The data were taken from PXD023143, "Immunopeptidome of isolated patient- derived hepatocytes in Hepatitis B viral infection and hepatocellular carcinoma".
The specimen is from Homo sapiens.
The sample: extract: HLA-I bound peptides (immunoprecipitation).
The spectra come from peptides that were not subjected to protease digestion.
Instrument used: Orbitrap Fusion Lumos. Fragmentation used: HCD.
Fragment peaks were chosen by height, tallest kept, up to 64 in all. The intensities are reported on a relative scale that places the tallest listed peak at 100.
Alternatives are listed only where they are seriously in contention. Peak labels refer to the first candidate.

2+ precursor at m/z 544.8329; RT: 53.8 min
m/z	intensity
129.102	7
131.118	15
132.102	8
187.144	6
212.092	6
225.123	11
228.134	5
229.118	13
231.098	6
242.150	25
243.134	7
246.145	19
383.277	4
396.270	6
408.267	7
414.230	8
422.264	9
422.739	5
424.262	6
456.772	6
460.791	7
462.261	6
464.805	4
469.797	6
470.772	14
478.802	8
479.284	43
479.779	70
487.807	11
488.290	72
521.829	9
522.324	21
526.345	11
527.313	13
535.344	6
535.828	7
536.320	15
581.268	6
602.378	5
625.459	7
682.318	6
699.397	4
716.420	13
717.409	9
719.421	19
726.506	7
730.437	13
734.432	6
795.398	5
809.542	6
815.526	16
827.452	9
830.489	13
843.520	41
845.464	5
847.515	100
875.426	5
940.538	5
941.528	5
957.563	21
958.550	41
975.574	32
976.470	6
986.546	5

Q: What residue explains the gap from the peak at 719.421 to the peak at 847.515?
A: The peaks are 128.094 apart, matching lysine (K) with residue mass 128.095.

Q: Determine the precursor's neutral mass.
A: That works out to 1087.651 Da: (m/z − 1.00728) × 2.

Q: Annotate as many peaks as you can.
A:
- 132.10: y1+
- 225.12: b2-NH3+
- 228.13: y2-H2O+
- 229.12: y2-NH3+
- 242.15: b2+
- 246.15: y2+
- 422.26: b7++
- 424.26: y7++
- 470.77: b8-NH3++
- 479.28: b8++
- 479.78: y8-NH3++
- 488.29: y8++
- 526.35: b4+
- 535.83: precursor-H2O++
- 536.32: precursor-NH3++
- 719.42: y6+
- 730.44: b6+
- 815.53: a7+
- 830.49: y7-NH3+
- 843.52: b7+
- 847.52: y7+
- 940.54: b8-NH3+
- 957.56: b8+
- 958.55: y8-NH3+
- 975.57: y8+

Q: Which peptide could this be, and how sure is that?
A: IQKRFGLNI
Confidence: 99%
Apparently also in the isolation window: ITDSAGHILY, 2+, precursor 545.28. Ions: b7+ 682.32, b8+ 795.40, y8+ 875.43, y9+ 976.47